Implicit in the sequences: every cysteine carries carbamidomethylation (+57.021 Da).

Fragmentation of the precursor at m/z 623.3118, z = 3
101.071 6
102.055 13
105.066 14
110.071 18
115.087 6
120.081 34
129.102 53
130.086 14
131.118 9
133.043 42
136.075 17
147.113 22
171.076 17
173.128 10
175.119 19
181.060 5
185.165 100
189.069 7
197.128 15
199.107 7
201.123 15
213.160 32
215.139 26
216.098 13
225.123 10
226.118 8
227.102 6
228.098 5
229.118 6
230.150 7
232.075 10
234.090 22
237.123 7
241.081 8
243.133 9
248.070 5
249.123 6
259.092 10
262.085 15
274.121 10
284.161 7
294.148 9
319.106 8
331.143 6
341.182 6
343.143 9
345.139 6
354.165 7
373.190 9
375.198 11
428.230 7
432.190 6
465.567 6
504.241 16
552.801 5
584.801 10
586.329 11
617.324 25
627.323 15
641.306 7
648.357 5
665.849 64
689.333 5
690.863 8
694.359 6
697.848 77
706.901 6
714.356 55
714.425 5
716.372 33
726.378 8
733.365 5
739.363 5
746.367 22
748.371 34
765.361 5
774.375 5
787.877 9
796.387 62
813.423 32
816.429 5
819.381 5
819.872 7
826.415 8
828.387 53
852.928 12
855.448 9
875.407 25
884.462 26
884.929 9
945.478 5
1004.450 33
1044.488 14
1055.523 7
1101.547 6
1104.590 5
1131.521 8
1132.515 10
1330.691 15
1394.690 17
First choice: VLCTPEGIRLQCFM[Oxidation]K, almost certain, 99%
Theoretical neutral mass: 1866.9154 Da
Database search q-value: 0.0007
Protein's organism: Homo sapiens
Measured neutral mass: 1866.914 Da
Residues whose order the peaks leave open: P5-E6, G7-C12
Annotation: {"imm. Q": 101.071, "imm. E": 102.055, "imm. F": 120.081, "y1-H2O": 129.102, "y1-NH3": 130.086, "imm. C(cam)": 133.043, "y1": 147.113, "a2": 185.165, "b2": 213.160, "y2-CH4SO": 230.150, "y2": 294.148, "b3": 373.190, "y9-CH4SO^2": 552.801, "y9^2": 584.801, "y11-CH4SO^2": 665.849, "y11-NH3^2": 689.333, "y11^2": 697.848, "b12^2": 714.356, "y12-CH4SO^2": 716.372, "y12-H2O^2": 739.363, "y12^2": 748.371, "y13-CH4SO^2": 796.387, "y13-H2O^2": 819.381, "y13-NH3^2": 819.872, "y13^2": 828.387, "y14-CH4SO^2": 852.928, "y14^2": 884.929, "y9-CH4SO": 1104.590, "y11-CH4SO": 1330.691, "y11": 1394.690}

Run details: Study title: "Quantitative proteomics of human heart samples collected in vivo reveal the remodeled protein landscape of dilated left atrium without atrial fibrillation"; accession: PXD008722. Taxonomy: Homo sapiens. Recorded for this sample: material: right atrium biopsy; clinical group: mitral valve regurgitation; fraction: 5. Proteins were digested with trypsin. Peptides were fragmented with HCD and the spectra were recorded on Q Exactive.